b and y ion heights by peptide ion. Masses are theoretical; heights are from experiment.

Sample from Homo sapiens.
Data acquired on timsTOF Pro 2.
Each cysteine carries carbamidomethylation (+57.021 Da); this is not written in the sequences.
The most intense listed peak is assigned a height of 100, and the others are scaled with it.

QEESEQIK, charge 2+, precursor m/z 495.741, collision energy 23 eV
258.108,39%[b2]  260.197,31%[y2]  387.151,24%[b3]  388.255,19%[y3]  474.183,25%[b4]  517.298,40%[y4]  603.226,25%[b5]  604.330,99%[y5]
731.284,36%[b6]  733.373,100%[y6]  844.368,18%[b7]  862.415,8%[y7]

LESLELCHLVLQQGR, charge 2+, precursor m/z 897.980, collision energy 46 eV
360.199,45%[y3]  488.258,75%[y4]  572.293,39%[b5]  601.342,61%[y5]  685.377,32%[b6]  700.410,53%[y6]  813.494,96%[y7]  845.407,47%[b7]
950.553,100%[y8]  982.466,75%[b8]  1095.550,31%[b9]  1110.584,41%[y9]  1223.668,18%[y10]  1352.710,36%[y11]

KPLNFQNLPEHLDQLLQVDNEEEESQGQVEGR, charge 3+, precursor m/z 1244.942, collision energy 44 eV
460.251,84%[y4]  645.331,62%[y6]  894.476,57%[b15^2]  916.898,54%[y16^2]  1118.507,67%[y10]  1247.550,100%[y11]  1704.731,33%[y15]

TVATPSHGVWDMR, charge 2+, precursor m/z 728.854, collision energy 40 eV
272.160,90%[b3]  306.159,80%[y2]  421.186,60%[y3]  607.266,34%[y4]  694.352,42%[b7]  706.334,100%[y5]  751.373,63%[b8]  763.356,71%[y6]
900.414,51%[y7]  987.447,86%[y8]  1036.521,66%[b10]  1084.499,35%[y9]  1151.548,51%[b11]  1185.547,40%[y10]  1256.584,35%[y11]

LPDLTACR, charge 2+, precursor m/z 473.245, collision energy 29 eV
406.187,45%[y3]  507.234,50%[y4]  620.318,46%[y5]  735.345,100%[y6]  832.398,39%[y7]

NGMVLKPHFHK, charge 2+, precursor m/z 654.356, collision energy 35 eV
284.172,60%[y2]  303.112,98%[b3]  402.181,71%[b4]  431.240,50%[y3]  515.265,25%[b5]  568.299,28%[y4]  643.360,5%[b6]  665.352,83%[y5]
793.447,100%[y6]  877.471,36%[b8]  906.531,49%[y7]  1005.599,69%[y8]  1024.540,22%[b9]  1136.640,27%[y9]  1161.599,40%[b10]

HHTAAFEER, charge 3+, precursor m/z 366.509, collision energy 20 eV
224.109,24%[b4^2]  259.627,100%[b5^2]  275.125,44%[b2]  304.162,70%[y2]  376.173,43%[b3]  397.683,45%[b7^2]  433.204,75%[y3]  447.210,42%[b4]
518.247,36%[b5]  580.273,69%[y4]  651.310,31%[y5]  722.347,30%[y6]